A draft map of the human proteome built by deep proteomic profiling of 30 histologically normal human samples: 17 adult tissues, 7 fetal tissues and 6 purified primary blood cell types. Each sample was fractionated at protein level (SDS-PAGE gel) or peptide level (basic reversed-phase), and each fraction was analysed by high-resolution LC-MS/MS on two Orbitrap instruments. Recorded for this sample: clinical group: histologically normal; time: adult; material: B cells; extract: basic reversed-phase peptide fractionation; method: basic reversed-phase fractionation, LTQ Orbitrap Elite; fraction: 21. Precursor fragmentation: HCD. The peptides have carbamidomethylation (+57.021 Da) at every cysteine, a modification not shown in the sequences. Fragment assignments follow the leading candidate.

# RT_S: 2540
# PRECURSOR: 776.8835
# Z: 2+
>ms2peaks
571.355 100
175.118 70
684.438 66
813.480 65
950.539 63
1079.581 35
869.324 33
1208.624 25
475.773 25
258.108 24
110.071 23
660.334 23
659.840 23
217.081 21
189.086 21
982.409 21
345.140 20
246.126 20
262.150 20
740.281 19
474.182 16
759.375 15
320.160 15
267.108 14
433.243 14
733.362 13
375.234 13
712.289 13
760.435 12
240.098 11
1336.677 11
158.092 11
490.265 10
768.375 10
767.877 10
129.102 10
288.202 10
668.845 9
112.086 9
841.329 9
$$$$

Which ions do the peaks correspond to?
571.36 y5 | 175.12 y1 | 684.44 y6 | 813.48 y7 | 950.54 y8 | 1079.58 y9 | 869.32 b7 | 1208.62 y10 | 475.77 y8++ | 258.11 int(EQ) | 110.07 Imm-H | 660.33 y11-NH3++ | 659.84 y11-H2O++ | 217.08 b2 | 189.09 a2 | 982.41 b8 | 345.14 b3 | 262.15 y2 | 740.28 b6 | 474.18 b4 | 267.11 int(EH) | 733.36 y12++ | 375.23 y3 | 712.29 a6 | 240.10 int(EQ-H2O) | 1336.68 y11 | 158.09 y1-NH3 | 768.38 precursor-NH3++ | 767.88 precursor-H2O++ | 668.85 y11++ | 112.09 Imm-R-NH3 | 841.33 a7

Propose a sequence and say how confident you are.
SEQEEHELPVLSR
Estimated confidence: almost certain

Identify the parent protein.
SAM and SH3 domain-containing protein 3 (SASH3, O75995), residues 131 to 143.